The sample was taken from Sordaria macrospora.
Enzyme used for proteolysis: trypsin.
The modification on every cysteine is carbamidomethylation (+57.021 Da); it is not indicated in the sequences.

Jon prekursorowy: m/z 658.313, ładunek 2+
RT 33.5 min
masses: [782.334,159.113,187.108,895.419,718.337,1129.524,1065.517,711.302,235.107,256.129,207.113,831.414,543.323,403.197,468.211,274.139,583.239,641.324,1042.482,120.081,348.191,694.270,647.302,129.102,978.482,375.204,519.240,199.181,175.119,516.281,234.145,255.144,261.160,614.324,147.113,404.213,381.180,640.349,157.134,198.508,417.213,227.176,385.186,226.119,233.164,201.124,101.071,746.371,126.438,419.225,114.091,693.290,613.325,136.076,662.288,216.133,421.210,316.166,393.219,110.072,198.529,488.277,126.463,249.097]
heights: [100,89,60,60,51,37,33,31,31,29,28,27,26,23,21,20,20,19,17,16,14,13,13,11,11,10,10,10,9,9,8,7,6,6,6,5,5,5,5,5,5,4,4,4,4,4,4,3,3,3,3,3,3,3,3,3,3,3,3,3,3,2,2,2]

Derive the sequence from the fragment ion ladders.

The precursor appears at m/z 658.313 with charge 2+; its neutral mass is 1314.611 Da.

y ions, from the C-terminus, starting at water plus a proton (19.018):
y1 147.113: +128.095 = K
y2 234.145: +87.032 = S
y3 381.180: +147.035 = M(+15.99)
y4 468.211: +87.031 = S
y5 583.239: +115.028 = D
y6 711.302: +128.063 = Q
y7 782.334: +71.032 = A
y8 895.419: +113.085 = L/I
y9 1042.482: +147.063 = F
y10 1129.524: +87.042 = S
Beyond the last y ion, up to the whole peptide (MH+): 186.09 = a gap that may be W, or S + V (this step gives no order)

The b series is read from the N-terminus and starts from a proton (1.007):
b2 187.108: +186.101 = a gap that may be S + V (this step gives no order)
b3 274.139: +87.031 = S
b4 421.210: +147.071 = F

Combined: {186.101}SFLAQDSM[Oxidation]SK. These steps give only the mass of each gap. Each L may be isoleucine.

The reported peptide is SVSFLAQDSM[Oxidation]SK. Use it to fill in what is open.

186.101 = SV (calculated 186.100)
Calculated mass 1314.613 Da; observed 1314.611 Da.

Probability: 99%
Ions assigned:
| m/z | ion |
|---|---|
| 782.334 | y7 |
| 159.113 | a2 |
| 187.108 | b2 |
| 895.419 | y8 |
| 718.337 | y7-CH4SO |
| 1129.524 | y10 |
| 1065.517 | y10-CH4SO |
| 711.302 | y6 |
| 235.107 | SF internal |
| 256.129 | b3-H2O |
| 207.113 | SF-CO internal |
| 403.197 | b4-H2O |
| 468.211 | y4 |
| 274.139 | b3 |
| 583.239 | y5 |
| 1042.482 | y9 |
| 120.081 | imm F |
| 348.191 | SFL internal |
| 694.270 | y6-NH3 |
| 647.302 | y6-CH4SO |
| 129.102 | y1-H2O |
| 978.482 | y9-CH4SO |
| 519.240 | y5-CH4SO |
| 516.281 | b5-H2O |
| 234.145 | y2 |
| 261.160 | FL internal |
| 147.113 | y1 |
| 404.213 | y4-CH4SO |
| 381.180 | y3 |
| 233.164 | FL-CO internal |
| 101.071 | imm Q |
| 693.290 | y6-H2O |
| 216.133 | y2-H2O |
| 421.210 | b4 |